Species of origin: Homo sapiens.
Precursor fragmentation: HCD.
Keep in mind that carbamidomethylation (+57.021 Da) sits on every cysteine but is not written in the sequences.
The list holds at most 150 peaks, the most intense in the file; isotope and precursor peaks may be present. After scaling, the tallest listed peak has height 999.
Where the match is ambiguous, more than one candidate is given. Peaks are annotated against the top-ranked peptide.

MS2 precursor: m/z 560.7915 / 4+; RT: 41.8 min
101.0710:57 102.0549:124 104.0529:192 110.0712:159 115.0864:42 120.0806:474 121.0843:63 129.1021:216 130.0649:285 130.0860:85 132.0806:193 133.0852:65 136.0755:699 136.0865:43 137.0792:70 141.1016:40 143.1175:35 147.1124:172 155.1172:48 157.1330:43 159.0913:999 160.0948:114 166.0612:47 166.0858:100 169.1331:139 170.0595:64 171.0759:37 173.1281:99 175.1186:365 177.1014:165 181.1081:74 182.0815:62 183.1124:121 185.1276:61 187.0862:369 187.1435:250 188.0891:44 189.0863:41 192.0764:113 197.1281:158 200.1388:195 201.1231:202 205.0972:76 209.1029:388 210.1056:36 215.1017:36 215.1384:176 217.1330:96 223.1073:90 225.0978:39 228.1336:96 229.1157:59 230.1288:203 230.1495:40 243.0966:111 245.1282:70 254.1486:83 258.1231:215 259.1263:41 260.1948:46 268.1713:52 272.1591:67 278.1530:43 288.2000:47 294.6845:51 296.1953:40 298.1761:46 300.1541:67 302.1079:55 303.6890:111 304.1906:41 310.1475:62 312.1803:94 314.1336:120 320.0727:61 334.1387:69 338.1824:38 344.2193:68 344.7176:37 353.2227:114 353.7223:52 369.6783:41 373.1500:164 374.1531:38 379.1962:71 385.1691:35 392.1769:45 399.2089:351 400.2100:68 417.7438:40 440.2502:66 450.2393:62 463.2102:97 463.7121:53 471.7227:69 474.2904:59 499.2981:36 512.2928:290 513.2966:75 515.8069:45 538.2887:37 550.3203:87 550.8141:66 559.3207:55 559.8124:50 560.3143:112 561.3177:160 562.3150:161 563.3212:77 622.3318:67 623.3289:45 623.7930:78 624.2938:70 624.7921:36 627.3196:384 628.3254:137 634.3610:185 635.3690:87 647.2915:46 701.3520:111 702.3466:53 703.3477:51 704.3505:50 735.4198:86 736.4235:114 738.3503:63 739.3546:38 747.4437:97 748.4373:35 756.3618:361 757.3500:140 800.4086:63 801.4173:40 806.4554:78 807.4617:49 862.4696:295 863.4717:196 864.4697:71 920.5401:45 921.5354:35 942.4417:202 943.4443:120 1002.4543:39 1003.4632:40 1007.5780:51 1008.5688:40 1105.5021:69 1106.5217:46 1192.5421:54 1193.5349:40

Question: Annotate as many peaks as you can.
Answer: imm W 159.0913, imm Y 136.0755, b2 209.1029, y5 627.3196, y1 175.1186, y6 756.3618, y3 399.2089, y4 512.2928, y7 942.4417, b6 634.3610, imm H 110.0712, y5 M+1 628.3254, imm E 102.0549, y7 M+1 943.4443, imm W M+1 160.0948, y7-NH3 2+ 463.2102, y2 312.1803, b6 M+1 635.3690, y4 M+1 513.2966, a2 181.1081, imm Y M+1 137.0792, y7 2+ 471.7227, y8 1105.5021, y3 M+1 400.2100, y6-H2O 738.3503, b3 310.1475, b9 2+ 474.2904, y9 1192.5421, y7-NH3 2+ M+1 463.7121, y10 2+ 647.2915, b10-H2O 2+ 515.8069, y6-H2O 2+ 369.6783, int PVV 296.1953, b8 2+ 417.7438, int ISH 338.1824, y6-H2O M+1 739.3546, b2 M+1 210.1056

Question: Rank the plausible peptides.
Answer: AHTKPVVTLTSYWEDISHR
Certainty: 0.99

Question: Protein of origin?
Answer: Myoferlin (MYOF, Q9NZM1), residues 635 to 653.

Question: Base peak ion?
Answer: The signal at m/z 159.0913 is annotated imm W: the immonium ion of tryptophan.

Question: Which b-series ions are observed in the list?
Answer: b2, b3, b6, b8 and b9.